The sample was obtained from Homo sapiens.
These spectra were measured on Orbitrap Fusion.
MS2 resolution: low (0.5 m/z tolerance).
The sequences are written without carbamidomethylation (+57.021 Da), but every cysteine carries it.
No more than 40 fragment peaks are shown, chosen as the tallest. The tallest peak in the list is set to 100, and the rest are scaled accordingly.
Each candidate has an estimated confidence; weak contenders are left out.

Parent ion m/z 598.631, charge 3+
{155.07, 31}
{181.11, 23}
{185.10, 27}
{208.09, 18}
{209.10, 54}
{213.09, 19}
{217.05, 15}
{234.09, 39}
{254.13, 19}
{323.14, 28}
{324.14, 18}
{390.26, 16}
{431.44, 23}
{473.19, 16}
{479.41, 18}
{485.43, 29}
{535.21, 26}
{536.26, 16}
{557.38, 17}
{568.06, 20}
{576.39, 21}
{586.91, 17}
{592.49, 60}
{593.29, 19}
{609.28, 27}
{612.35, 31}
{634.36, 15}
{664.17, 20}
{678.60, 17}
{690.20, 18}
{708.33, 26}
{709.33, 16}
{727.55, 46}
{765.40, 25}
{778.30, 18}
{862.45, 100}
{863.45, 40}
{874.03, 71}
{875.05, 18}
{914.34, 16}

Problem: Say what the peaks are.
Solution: 862.45 (y7+) | 592.49 (p-H2O+++) | 209.10 (b2-NH3+) | 727.55 (y12++) | 863.45 (y7+ M+1) | 155.07 (y1+) | 485.43 (y12+++) | 323.14 (b3-H2O+) | 535.21 (b5-H2O+) | 765.40 (y6+) | 664.17 (b6-H2O+) | 254.13 (y2+) | 778.30 (b7-H2O+) | 208.09 (b2-H2O+) | 390.26 (y3+) | 914.34 (b8-H2O+) | 634.36 (y5+)

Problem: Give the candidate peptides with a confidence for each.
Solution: QPDPDENK(+8)PMEDK(+8)VK(+8)
How sure: very strong, 99%

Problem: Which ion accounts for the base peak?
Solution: Identity of m/z 862.45: y7+ - the last 7 residues (PMEDKVK), charge 1+.

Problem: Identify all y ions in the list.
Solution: y1, y2, y3, y5, y6, y7 and y12.

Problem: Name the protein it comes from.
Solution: Calpastatin (CAST, P20810), residues 582 to 596.

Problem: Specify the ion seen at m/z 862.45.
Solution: That's y7+ at m/z 862.45, in other words the last 7 residues (PMEDKVK), charge 1+.